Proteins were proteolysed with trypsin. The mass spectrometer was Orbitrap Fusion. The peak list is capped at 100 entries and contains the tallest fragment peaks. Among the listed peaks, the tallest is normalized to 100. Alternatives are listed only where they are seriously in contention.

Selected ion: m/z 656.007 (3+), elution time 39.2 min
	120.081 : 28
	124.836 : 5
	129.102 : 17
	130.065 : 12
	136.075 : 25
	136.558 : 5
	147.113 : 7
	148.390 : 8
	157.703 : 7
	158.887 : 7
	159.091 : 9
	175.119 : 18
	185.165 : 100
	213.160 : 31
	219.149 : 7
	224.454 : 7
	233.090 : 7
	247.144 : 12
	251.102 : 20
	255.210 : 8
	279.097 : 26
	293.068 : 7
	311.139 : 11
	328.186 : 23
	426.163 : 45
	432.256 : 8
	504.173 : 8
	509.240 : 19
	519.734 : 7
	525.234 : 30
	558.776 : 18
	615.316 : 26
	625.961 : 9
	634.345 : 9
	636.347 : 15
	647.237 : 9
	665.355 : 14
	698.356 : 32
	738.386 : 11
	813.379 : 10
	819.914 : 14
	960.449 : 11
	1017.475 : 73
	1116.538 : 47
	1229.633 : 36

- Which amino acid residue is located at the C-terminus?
  It is arginine (R).

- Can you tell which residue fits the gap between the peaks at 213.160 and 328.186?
  The separation is 115.026, consistent with aspartate (D) at residue mass 115.027.

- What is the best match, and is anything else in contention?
  * LVDYFVIVGFDHEKER, 99%

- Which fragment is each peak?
  175.12 → y1
432.26 → y3
698.36 → y5
813.38 → y6
960.45 → y7
1017.48 → y8
509.24 → y8 2+
1116.54 → y9
558.78 → y9 2+
1229.63 → y10
615.32 → y10 2+
738.39 → y12 2+
819.91 → y13 2+
213.16 → b2
328.19 → b3
185.17 → a2
219.15 → int(FV-CO)
247.14 → int(FV)
251.10 → int(DY-CO)
279.10 → int(DY)
311.14 → int(YF)
426.16 → int(DYF)
525.23 → int(VDYF)
120.08 → immonium F
136.08 → immonium Y

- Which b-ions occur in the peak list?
  b2 and b3.